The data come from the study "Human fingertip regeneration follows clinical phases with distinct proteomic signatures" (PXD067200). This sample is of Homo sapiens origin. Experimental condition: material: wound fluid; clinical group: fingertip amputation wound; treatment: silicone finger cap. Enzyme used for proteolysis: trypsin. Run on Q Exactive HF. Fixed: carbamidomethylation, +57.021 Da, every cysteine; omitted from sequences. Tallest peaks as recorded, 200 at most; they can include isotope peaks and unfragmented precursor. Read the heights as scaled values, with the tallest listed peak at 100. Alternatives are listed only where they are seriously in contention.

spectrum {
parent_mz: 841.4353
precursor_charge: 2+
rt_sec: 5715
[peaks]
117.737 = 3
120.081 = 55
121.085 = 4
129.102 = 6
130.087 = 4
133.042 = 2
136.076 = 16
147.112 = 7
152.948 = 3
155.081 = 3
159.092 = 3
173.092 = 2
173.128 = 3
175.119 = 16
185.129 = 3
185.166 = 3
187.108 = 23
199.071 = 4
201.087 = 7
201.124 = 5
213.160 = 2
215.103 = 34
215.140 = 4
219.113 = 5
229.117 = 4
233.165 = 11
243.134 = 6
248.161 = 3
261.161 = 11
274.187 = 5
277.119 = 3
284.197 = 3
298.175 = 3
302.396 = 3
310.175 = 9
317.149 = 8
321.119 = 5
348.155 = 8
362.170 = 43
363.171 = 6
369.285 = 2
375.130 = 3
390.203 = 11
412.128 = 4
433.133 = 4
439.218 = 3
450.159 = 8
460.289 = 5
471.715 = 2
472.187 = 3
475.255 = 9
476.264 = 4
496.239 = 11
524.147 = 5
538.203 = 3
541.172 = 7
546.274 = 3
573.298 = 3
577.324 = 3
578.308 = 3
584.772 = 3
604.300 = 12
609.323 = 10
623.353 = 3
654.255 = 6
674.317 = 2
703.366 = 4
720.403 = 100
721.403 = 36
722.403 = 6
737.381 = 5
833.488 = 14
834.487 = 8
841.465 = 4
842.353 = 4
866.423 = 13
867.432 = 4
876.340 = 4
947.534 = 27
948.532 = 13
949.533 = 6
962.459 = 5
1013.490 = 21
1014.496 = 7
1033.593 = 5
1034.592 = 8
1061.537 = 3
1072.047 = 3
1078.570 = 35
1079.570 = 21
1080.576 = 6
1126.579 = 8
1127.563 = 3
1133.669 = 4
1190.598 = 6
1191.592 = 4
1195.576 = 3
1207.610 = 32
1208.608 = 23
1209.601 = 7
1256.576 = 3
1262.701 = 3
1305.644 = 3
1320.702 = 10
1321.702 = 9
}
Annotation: 120.081: imm F, 121.085: imm F M+1, 136.076: imm Y, 175.119: y1+, 187.108: a2+, 215.103: b2+, 215.140: internal-LE-CO, 233.165: internal-FL-CO, 243.134: internal-LE, 261.161: internal-FL, 274.187: y2+, 348.155: internal-PYS, 362.170: b3+, 363.171: b3+ M+1, 375.130: internal-EMN, 390.203: internal-FLE, 460.289: y4+, 475.255: b4+, 604.300: b5+, 623.353: y5+, 720.403: y6+, 721.403: y6+ M+1, 722.403: y6+ M+2, 833.488: y7+, 834.487: y7+ M+1, 947.534: y8+, 948.532: y8+ M+1, 949.533: y8+ M+2, 962.459: b8+, 1061.537: y9-NH3+, 1078.570: y9+, 1079.570: y9+ M+1, 1080.576: y9+ M+2, 1190.598: y10-NH3+, 1191.592: y10-NH3+ M+1, 1207.610: y10+, 1208.608: y10+ M+1, 1209.601: y10+ M+2, 1320.702: y11+, 1321.702: y11+ M+1
Proposed sequence: DVFLEMNIPYSVVR
Estimated confidence: high
PTMs: none; Elemental formula: C77H120N18O22S; Calculated mass: 1680.8545 Da; Bonds covered: 11 of 13; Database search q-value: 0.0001; Protein: Complement C5 (C5, P01031); Protein's organism: Homo sapiens; Measured neutral mass: 1680.856 Da; Order not shown by the fragments: D1-V2, S11-V12